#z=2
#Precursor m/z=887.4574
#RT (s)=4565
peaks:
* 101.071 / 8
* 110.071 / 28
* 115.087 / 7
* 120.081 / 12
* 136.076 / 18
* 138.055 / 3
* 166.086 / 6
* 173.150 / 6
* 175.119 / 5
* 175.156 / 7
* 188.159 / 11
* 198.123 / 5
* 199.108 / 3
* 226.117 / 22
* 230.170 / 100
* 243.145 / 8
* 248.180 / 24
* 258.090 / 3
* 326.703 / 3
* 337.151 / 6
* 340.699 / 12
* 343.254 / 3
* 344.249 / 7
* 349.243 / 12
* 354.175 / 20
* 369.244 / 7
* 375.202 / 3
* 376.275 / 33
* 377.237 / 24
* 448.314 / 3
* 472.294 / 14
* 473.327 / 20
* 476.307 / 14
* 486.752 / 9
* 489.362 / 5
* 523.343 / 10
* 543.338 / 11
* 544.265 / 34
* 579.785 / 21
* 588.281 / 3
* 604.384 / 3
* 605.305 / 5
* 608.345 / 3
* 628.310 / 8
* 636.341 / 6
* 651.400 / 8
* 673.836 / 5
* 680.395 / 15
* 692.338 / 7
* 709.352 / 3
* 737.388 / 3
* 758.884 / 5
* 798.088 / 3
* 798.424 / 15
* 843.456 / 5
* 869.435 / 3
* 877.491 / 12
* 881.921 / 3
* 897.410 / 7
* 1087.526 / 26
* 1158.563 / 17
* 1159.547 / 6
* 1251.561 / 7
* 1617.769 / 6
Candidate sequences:
- [TMT6plex]-FVC[Carbamidomethyl]TC[Carbamidomethyl]PEQFK[TMT6plex] (99%)
Mods: a TMT 6/10/11-plex tag on the N-terminus, carbamidomethylation on C3, carbamidomethylation on C5 and a TMT 6/10/11-plex tag on K10
Chemical formula: C74[13C]8H126N16[15N]2O21S2
Calculated monoisotopic mass: 1772.8995 Da
Precursor mass error: +0.4 ppm
Backbone bonds with an ion: 8 of 9
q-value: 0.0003
Taxon: Felis catus
Observed mass: 1772.900 Da
Identified fragments:
mz,ion
376.275,y_1+
523.343,y_2+
651.400,y_3+
877.491,y_5+
377.237,b_1+
476.307,b_2+
636.341,b_3+
737.388,b_4+
897.410,b_5+
1251.561,b_8+
349.243,a_1+
448.314,a_2+
608.345,a_3+
101.071,immonium Q
120.081,immonium F
230.170,whole tag

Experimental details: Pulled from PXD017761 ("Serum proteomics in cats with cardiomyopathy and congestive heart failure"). Organism(s): Felis catus. The sample: material: serum. For digestion, trypsin was used. Tandem mass spectra were obtained on Q Exactive.